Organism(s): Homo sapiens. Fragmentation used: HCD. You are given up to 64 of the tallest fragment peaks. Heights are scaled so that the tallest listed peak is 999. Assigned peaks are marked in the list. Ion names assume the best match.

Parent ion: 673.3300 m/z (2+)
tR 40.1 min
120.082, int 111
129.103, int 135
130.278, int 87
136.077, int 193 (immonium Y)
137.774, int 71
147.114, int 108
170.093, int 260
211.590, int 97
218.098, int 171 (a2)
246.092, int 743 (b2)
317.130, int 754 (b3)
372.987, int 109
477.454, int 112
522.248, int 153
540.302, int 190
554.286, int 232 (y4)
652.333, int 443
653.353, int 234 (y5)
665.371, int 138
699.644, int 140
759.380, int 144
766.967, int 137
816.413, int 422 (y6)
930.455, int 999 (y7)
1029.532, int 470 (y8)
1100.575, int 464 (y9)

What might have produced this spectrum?
NMAVNYVQHNR
Confidence in the match: confident, 99%

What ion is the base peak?
That peak, m/z 930.455, is y7: the last 7 residues (NYVQHNR), charge 1+.

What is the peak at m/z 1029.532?
m/z 1029.532 corresponds to y8, i.e. the last 8 residues (VNYVQHNR), charge 1+.